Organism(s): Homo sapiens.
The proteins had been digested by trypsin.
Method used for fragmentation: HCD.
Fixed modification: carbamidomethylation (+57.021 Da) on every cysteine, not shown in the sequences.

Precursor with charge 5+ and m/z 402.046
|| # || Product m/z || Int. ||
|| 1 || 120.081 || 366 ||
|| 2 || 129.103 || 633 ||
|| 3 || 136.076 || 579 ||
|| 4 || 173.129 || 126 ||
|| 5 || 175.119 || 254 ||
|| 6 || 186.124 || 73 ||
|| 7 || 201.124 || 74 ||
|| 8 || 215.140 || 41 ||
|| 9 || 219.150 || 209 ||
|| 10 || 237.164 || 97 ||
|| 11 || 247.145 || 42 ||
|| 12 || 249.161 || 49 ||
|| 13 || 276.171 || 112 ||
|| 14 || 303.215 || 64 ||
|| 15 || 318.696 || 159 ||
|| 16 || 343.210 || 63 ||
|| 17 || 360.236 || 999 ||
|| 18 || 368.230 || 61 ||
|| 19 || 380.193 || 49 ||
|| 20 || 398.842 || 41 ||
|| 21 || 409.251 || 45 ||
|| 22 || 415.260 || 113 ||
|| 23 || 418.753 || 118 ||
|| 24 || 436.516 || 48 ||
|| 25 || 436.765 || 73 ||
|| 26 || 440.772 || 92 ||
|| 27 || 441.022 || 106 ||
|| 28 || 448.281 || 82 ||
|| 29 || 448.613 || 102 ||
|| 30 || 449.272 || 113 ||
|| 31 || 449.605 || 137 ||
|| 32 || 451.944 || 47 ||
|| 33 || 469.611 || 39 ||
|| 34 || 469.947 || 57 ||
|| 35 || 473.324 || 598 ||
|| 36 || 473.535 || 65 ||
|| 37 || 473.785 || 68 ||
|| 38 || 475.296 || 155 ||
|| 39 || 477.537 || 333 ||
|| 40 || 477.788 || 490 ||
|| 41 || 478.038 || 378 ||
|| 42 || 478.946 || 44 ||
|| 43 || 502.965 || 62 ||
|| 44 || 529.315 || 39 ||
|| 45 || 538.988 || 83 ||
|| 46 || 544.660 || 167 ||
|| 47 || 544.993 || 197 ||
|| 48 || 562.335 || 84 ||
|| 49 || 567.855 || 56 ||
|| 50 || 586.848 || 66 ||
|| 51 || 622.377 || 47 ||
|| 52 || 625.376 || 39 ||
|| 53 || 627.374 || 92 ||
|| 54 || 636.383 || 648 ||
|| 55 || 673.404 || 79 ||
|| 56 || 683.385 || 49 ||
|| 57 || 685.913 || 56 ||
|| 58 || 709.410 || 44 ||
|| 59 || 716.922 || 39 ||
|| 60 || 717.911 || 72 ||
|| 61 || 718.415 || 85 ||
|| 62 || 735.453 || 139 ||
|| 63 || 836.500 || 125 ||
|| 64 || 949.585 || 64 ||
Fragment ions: y1 +R (175.119), y2 +K (303.215), y3 +G (360.236), y4 +L (473.324), y4^2 (237.164), y5 +Y (636.383), y5^2 (318.696), y6 +V (735.453), y6^2 (368.230), y7 +T (836.500), y7^2 (418.753), y8 +L (949.585), y8^2 (475.296), y10^2 +GK (567.855), y12^2 +PN (673.404), y12^3 (449.272), y13^2 +S (716.922), y15^3 +KA (544.660), b2 +VF (247.145), b10^2 (529.315), b13^2 +LTV (685.913), y3-17 (343.210), b12-18^2 (627.374), a2 (219.150), int. TV-28 (173.129), int. GK (186.124), int. TV (201.124), int. LT (215.140), int. FK (276.171), F immonium (120.081), Y immonium (136.076), y12^3 iso1 (449.605), y15^3 iso1 (544.993)
Potential peptides:
  VFKKASPNGKLTVYLGKR (high)
Modified residues: none
Molecular formula: C93H156N26O23
Theoretical neutral mass: 2005.1837 Da
Cleavages seen: 13 of 17
Protein's organism: Homo sapiens
Residues whose order the peaks leave open: V1-F2, K4-A5, P7-N8, G9-K10